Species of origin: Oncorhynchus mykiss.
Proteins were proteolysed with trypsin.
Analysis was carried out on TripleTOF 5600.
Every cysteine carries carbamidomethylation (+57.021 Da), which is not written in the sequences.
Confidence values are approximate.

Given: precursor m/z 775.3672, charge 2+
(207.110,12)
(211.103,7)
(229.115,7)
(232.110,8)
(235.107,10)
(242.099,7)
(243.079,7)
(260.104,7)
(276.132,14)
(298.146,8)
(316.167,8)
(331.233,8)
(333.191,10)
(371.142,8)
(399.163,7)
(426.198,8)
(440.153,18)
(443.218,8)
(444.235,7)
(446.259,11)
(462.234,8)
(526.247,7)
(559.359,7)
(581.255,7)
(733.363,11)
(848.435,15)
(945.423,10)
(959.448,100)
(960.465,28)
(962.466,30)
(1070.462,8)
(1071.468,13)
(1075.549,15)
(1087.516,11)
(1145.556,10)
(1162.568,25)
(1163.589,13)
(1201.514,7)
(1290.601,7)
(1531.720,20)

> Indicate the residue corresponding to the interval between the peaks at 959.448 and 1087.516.
Observed difference: 128.068. Matching residue: glutamine (Q). Residue mass: 128.059.

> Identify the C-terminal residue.
K = lysine.

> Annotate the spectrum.
m/z 229.115: b2
m/z 316.167: y2-17
m/z 333.191: y2
m/z 462.234: y3
m/z 733.363: y6
m/z 959.448: y8
m/z 1070.462: b10-18
m/z 1071.468: b10-17
m/z 1087.516: y9

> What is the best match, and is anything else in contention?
{"EVSFQPEGDVEWK": 0.90}
Probably co-isolated: QMQSLNCEIDALK [z=2] - b2 260.104, y3 331.233, y4 446.259, y8 962.466, y9 1075.549